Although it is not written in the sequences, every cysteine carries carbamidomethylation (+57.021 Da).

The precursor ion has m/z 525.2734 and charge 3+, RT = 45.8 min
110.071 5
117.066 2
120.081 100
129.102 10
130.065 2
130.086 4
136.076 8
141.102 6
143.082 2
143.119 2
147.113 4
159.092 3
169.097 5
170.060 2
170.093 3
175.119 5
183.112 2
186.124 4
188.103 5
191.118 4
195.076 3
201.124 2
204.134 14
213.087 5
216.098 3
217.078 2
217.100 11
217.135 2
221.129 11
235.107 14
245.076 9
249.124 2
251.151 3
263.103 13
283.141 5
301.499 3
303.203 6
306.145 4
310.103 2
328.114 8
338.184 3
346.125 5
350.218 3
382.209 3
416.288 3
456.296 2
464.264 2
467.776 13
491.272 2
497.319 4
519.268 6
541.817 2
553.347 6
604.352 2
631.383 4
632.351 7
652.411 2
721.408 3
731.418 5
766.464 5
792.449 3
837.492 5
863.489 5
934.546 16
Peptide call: FDETFPANVHLVGK
Confidence in the match: 0.99
PTMs: none | Bonds covered: 10 of 13 | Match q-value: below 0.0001 | From protein: Methionine--tRNA ligase (metG, A0ABY6I8N3) | Location: 260-273 | Observed mass: 1572.798 Da | Order not fixed by the main ion series: F1-D2, E3-F5
Peak labels:
147.11 → y1
204.13 → y2
303.20 → y3
416.29 → y4
553.35 → y5
652.41 → y6
766.46 → y7
837.49 → y8
934.55 → y9
467.78 → y9++
263.10 → b2
129.10 → y1-H2O
130.09 → y1-NH3
186.12 → y2-H2O
235.11 → a2
519.27 → precursor-H2O+++
141.10 → int(PA-CO)
169.10 → int(PA)
221.13 → int(TF-CO)
245.08 → int(DE)
249.12 → int(TF)
251.15 → int(HL)
283.14 → int(PAN)
328.11 → int(DET-H2O)
346.13 → int(DET)
350.22 → int(VHL)
382.21 → int(PANV)
464.26 → int(NVHL)
632.35 → int(PANVHL)
110.07 → imm H
120.08 → imm F

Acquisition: Taxonomy: Streptomyces peucetius subsp. caesius. The peptides result from digestion with trypsin. Mass spectrometer: Q Exactive HF. Fragmentation method: HCD.